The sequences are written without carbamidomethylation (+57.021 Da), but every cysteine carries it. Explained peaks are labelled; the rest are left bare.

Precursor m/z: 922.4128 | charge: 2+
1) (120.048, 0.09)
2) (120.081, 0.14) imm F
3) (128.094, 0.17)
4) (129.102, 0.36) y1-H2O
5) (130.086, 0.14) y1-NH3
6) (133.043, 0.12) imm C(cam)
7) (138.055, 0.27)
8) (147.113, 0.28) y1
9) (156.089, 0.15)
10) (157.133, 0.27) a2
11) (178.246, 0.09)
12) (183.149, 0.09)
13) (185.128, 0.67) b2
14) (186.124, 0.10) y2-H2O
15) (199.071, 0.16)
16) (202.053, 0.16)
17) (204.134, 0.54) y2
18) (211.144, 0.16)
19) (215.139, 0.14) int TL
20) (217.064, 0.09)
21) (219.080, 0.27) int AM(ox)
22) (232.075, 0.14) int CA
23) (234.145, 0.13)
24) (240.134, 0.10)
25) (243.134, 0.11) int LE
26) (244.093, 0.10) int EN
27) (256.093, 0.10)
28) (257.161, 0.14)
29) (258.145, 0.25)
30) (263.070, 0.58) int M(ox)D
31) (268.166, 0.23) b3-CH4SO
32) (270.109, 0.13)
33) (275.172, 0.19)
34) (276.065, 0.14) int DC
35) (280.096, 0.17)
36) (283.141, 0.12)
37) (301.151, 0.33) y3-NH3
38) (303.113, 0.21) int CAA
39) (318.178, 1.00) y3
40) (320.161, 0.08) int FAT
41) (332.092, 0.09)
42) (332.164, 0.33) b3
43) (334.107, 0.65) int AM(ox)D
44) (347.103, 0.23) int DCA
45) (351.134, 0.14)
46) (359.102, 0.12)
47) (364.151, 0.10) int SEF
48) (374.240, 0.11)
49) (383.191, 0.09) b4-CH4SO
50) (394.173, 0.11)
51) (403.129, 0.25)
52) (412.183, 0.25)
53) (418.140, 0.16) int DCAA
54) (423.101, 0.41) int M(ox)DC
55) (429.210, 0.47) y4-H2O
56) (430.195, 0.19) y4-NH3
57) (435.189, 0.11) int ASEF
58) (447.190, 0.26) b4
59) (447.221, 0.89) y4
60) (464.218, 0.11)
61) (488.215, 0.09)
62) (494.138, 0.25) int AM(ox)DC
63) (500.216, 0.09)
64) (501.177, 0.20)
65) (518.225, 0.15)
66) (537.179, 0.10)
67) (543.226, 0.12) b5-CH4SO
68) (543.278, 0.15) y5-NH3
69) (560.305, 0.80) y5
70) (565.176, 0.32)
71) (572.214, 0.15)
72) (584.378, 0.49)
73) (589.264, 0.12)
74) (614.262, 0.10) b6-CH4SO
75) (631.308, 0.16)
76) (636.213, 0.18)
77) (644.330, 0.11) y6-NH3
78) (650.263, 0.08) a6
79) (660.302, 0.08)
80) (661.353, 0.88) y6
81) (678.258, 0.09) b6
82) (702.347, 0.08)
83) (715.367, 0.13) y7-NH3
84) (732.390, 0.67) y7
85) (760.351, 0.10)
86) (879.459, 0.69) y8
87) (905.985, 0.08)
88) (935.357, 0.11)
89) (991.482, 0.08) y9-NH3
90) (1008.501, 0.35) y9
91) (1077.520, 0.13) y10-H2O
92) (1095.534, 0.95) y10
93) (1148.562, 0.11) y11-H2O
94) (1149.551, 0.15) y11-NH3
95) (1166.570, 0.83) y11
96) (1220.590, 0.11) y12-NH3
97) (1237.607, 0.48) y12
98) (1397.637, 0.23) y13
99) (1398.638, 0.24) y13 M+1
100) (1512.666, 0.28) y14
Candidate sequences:
- IAM(ox)DCAASEFATLENGK [confident, 99%]
Modified residues: oxidation on M3 | Calculated mass: 1842.8128 Da | Intensity explained: 74% | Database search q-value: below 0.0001 | Protein: Enolase (eno, A0A2A6EF08) | Location: 238-254

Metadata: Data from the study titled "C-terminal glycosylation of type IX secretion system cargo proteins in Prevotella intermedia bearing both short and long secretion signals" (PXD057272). Source organism: Prevotella intermedia ATCC 25611 = DSM 20706. The protease used was trypsin. The instrument used was Orbitrap Fusion Lumos.